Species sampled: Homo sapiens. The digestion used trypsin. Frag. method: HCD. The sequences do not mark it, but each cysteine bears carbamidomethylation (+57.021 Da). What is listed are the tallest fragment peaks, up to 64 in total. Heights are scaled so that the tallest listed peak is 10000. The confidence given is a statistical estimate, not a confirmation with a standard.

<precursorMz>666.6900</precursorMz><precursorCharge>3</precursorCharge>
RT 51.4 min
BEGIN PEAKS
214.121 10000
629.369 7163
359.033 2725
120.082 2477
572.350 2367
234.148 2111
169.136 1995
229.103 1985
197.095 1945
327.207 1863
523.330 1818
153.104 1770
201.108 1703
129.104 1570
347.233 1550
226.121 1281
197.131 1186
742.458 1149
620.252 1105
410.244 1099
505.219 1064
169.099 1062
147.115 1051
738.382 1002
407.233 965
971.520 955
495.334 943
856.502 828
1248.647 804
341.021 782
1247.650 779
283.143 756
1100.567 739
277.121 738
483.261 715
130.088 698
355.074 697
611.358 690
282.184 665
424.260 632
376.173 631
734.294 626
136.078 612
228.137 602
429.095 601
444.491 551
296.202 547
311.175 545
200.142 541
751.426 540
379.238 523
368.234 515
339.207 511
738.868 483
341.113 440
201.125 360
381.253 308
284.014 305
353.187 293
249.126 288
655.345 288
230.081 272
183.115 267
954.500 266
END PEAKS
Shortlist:
1) VNLPVPMFEDNLGPQLSK	confident
Chemical formula: C90H144N22O27S | Theoretical neutral mass: 1997.0292 Da | Mass error: +9.5 ppm | Bond coverage: 14 of 17 | From protein: Coiled-coil domain-containing protein 8 (CCDC8, Q9H0W5) | Protein positions: 173-190 | Order taken from the database: V1-N2, P6-M7, P14-Q15
Labelled peaks: imm. F (120.082) | y1-H2O+ (129.104) | y1-NH3+ (130.088) | y1+ (147.115) | int PV-CO (169.136) | int LS-H2O (183.115) | b2-NH3+ (197.095) | int PV (197.131) | int NL-CO (200.142) | int PM-CO (201.108) | int LS (201.125) | b2+ (214.121) | int PQ (226.121) | int NL (228.137) | int PM (229.103) | int DN (230.081) | y2+ (234.148) | int FE-CO (249.126) | int FE (277.121) | int GPQ (283.143) | b3+ (327.207) | int PQL (339.207) | y3+ (347.233) | int PMF (376.173) | b4-NH3+ (407.233) | b4+ (424.260) | a5+ (495.334) | int PMFE (505.219) | b5+ (523.330) | y5+ (572.350) | y6-H2O+ (611.358) | y6+ (629.369) | int PMFEDN (734.294) | y7+ (742.458) | b7+ (751.426) | y8+ (856.502) | y9-NH3+ (954.500) | y9+ (971.520) | y10+ (1100.567) | y11+ (1247.650) | y11+ iso1 (1248.647)